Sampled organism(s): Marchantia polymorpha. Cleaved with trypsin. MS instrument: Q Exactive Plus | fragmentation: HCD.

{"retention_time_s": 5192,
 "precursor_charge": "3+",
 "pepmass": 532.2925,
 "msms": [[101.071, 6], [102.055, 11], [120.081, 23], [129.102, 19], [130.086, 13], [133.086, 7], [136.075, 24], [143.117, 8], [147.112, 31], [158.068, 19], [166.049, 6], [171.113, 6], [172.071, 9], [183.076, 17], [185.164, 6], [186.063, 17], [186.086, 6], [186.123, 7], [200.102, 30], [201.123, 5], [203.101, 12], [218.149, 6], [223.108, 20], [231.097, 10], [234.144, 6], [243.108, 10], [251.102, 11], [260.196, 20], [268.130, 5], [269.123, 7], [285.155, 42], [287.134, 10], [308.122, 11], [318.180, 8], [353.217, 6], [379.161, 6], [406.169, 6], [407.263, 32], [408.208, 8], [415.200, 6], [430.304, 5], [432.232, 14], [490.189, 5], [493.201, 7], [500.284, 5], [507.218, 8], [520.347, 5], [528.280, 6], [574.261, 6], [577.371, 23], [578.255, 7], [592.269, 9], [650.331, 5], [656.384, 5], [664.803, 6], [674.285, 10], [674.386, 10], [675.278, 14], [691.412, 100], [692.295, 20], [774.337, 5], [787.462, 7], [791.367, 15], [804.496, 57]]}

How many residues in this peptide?
Number of residues: 15.

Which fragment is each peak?
147.112 y1, 260.196 y2, 407.263 y3, 520.347 y4, 577.371 y5, 691.412 y6, 804.496 y7, 200.102 b2, 287.134 b3, 507.218 b5, 578.255 b6, 692.295 b7, 791.367 b8, 129.102 y1-18, 130.086 y1-17, 674.386 y6-17, 787.462 y7-17, 183.076 b2-17, 269.123 b3-18, 490.189 b5-17, 674.285 b7-18, 774.337 b8-17, 143.117 internal GL-28, 171.113 internal GL, 172.071 internal NG, 186.086 internal AN, 223.108 internal SY-28, 243.108 internal GAN, 251.102 internal SY, 285.155 internal ANV, 308.122 internal SYG, 318.180 internal GLF, 379.161 internal QSY, 406.169 internal YGAN, 101.071 imm Q, 120.081 imm F, 136.075 imm Y

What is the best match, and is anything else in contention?
1. AQSYGANVINGLFLK, 99%

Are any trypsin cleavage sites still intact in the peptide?
No missed cleavages.